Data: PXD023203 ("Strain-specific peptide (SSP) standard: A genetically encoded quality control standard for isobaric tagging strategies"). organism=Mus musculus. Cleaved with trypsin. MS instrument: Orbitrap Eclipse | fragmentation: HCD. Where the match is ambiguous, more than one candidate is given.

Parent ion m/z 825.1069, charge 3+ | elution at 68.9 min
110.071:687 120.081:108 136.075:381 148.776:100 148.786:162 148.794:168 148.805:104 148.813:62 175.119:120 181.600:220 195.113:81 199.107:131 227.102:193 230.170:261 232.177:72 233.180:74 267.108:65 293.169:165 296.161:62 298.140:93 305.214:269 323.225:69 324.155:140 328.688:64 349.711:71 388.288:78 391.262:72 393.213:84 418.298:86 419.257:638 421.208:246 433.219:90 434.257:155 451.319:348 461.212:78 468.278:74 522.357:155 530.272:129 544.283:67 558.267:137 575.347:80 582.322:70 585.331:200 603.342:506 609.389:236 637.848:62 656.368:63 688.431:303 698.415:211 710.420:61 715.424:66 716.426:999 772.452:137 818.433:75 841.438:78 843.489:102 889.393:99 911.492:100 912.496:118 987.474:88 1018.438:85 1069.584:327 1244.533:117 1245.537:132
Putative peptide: (tmtpro)-NPSLPPPEHMPEAYSAK(tmtpro)
ID confidence: firm, 99%
Modifications: a TMTpro tag on the N-terminus and a TMTpro tag on K17; Formula: C99[13C]14H175N23[15N]4O32S; Precursor error: +0.8 ppm; Share of listed intensity explained: 64%; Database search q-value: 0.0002; Protein's organism: Mus musculus; Observed mass: 2472.299 Da
Peak assignments:
110.071 687 imm. H
120.081 108 ?
136.075 381 imm. Y
148.776 100 ?
148.786 162 ?
148.794 168 ?
148.805 104 ?
148.813 62 ?
175.119 120 ?
181.600 220 ?
195.113 81 int PP
199.107 131 int PE-CO
227.102 193 int PE
230.170 261 ?
232.177 72 ?
233.180 74 ?
267.108 65 int EH
293.169 165 ?
296.161 62 ?
298.140 93 int PEA
305.214 269 whole tag
323.225 69 ?
324.155 140 int PPE
328.688 64 ?
349.711 71 ?
388.288 78 ?
391.262 72 a1
393.213 84 ?
418.298 86 ?
419.257 638 b1
421.208 246 int PPPE
433.219 90 ?
434.257 155 ?
451.319 348 y1
461.212 78 int PPEH
468.278 74 ?
522.357 155 y2
530.272 129 ?
544.283 67 ?
558.267 137 int PPPEH
575.347 80 a3
582.322 70 ?
585.331 200 b3-H2O
603.342 506 b3
609.389 236 y3
637.848 62 ?
656.368 63 ?
688.431 303 a4
698.415 211 b4-H2O
710.420 61 ?
715.424 66 ?
716.426 999 b4
772.452 137 y4
818.433 75 ?
841.438 78 ?
843.489 102 y5
889.393 99 ?
911.492 100 ?
912.496 118 ?
987.474 88 ?
1018.438 85 ?
1069.584 327 y7
1244.533 117 ?
1245.537 132 ?